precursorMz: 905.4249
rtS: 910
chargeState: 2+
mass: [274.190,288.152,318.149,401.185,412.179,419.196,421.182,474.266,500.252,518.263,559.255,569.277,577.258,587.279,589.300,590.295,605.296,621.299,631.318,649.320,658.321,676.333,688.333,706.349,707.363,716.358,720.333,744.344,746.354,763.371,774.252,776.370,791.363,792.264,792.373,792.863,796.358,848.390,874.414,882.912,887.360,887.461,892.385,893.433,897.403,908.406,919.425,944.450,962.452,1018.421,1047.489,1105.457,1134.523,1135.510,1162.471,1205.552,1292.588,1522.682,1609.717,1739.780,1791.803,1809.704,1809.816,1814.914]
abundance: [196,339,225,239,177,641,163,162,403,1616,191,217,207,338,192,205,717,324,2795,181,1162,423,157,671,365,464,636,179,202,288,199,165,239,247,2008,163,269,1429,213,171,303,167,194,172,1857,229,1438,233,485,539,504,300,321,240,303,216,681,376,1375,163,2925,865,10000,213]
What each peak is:
m/z 274.190: y2 +VR
m/z 474.266: y4 +EA
m/z 589.300: y5 +D
m/z 720.333: y6 +M
m/z 791.363: y7 +A
m/z 848.390: y8 +G
m/z 919.425: y9 +A
m/z 1047.489: y10 +Q
m/z 1134.523: y11 +S
m/z 1205.552: y12 +A
m/z 1292.588: y13 +S
m/z 1522.682: y15 +MV
m/z 1609.717: y16 +S
m/z 288.152: b3 +TVS
m/z 419.196: b4 +M
m/z 518.263: b5 +V
m/z 605.296: b6 +S
m/z 676.333: b7 +A
m/z 763.371: b8 +S
m/z 962.452: b10 +QA
m/z 559.255: y11-NH3++
m/z 796.358: y16-H2O++
m/z 401.185: b4-H2O
m/z 500.252: b5-H2O
m/z 587.279: b6-H2O
m/z 658.321: b7-H2O
m/z 874.414: b9-NH3
m/z 944.450: b10-H2O
m/z 318.149: int(VSM)
Candidates, best first:
1. TVSMVSASQAGAMDEAVR 99%
Modified residues: none
Chemical formula: C72H124N22O28S2
Theoretical neutral mass: 1808.8397 Da
Share of listed intensity explained: 36%
Bonds covered: 14 of 17
Protein match: Sodium:neurotransmitter symporter (Amuc_1322, B2UKM3)
Location: 249-266
Precursor neutral mass: 1808.835 Da
Residues whose order the peaks leave open: T1-V2, E15-A16, V17-R18

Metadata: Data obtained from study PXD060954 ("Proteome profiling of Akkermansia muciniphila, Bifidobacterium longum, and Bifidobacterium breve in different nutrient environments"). Sample from Akkermansia muciniphila ATCC BAA-835. For digestion, trypsin was used. MS used: timsTOF Pro.